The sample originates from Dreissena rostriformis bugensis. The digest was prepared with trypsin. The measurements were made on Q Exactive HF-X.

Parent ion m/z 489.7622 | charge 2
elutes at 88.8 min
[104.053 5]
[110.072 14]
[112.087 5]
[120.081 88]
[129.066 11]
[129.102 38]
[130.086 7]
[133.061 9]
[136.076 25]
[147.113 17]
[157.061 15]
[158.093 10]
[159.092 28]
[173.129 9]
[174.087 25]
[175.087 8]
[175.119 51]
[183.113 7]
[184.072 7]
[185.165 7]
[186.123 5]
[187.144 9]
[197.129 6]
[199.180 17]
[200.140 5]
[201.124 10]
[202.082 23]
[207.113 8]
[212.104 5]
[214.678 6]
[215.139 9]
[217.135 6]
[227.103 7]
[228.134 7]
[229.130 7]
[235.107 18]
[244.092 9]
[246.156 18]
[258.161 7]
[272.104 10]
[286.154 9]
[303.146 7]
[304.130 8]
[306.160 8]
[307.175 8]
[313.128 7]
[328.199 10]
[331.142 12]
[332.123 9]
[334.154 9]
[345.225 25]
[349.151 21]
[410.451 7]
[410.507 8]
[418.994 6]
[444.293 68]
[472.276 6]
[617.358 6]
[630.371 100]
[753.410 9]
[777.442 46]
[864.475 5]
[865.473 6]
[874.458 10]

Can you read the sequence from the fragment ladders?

With m/z 489.7622 and charge 2+, the precursor has a neutral mass of 977.510 Da.

The y ions, taken from the C-terminus, build up from water plus a proton (19.018):
y1 175.119: +156.101 = R
y2 246.156: +71.037 = A
y3 345.225: +99.069 = V
y4 444.293: +99.068 = V
y5 630.371: +186.078 = W
y6 777.442: +147.071 = F
y7 864.475: +87.033 = S
The last y ion falls 114.04 short of MH+, which corresponds to N

b series, read from the N-terminus, starting from a proton (1.007):
b2 202.082: +201.075 = a gap (could be N + S, in either order)
b3 349.151: +147.069 = F

Peptide matched to the spectrum: NSFWVVAR, computed mass 977.508 Da.

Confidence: very strong, 99%
Peak labels: 630.371 y5 | 120.081 imm. F | 444.293 y4 | 175.119 y1 | 777.442 y6 | 159.092 imm. W | 345.225 y3 | 174.087 a2 | 202.082 b2 | 349.151 b3 | 235.107 internal SF | 246.156 y2 | 331.142 b3-18 | 158.093 y1-17 | 328.199 y3-17 | 334.154 internal FW | 286.154 internal WV | 332.123 b3-17 | 307.175 y5-17(2+) | 306.160 internal FW-28 | 207.113 internal SF-28 | 229.130 y2-17 | 184.072 b2-18 | 258.161 internal WV-28 | 864.475 y7 | 112.087 imm. R-17